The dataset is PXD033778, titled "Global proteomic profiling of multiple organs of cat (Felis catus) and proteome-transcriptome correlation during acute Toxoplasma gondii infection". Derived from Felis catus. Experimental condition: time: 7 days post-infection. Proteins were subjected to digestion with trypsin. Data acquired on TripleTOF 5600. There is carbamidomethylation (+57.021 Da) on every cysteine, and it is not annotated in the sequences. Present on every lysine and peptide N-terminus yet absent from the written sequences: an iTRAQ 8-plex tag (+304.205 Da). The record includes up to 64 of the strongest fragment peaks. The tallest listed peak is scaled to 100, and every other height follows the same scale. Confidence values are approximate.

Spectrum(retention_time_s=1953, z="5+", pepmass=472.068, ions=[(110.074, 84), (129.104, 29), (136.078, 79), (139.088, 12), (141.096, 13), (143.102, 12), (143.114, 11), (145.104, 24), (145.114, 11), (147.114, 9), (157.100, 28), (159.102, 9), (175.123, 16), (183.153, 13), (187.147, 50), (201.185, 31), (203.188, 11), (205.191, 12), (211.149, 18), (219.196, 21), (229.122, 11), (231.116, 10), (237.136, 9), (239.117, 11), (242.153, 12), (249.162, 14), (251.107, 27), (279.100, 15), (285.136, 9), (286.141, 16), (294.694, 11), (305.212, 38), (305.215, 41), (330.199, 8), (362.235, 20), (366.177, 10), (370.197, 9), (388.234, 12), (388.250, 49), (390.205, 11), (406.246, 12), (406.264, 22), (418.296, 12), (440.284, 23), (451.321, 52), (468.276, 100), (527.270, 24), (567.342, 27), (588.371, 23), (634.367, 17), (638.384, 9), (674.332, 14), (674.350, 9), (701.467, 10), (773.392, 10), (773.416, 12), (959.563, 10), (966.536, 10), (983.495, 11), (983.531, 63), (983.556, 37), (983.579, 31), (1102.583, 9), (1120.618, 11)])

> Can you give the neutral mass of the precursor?
2355.304 Da; that is (m/z − 1.00728) times 5.

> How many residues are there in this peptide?
The peptide has 18 residues.

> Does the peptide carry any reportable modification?
No modification to report.

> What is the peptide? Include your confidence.
YVATLGVEVHPLVFHTNR
Conf.: 99%
Could also be: -

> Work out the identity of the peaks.
136.078: Y immonium
286.141: int(GVE)
305.212: whole tag
366.177: int(EVH)
390.205: y3
440.284: a1
468.276: b1
527.270: y4
567.342: b2
638.384: b3
674.332: y5
773.416: y6
983.531: y8
1102.583: y9-H2O
1120.618: y9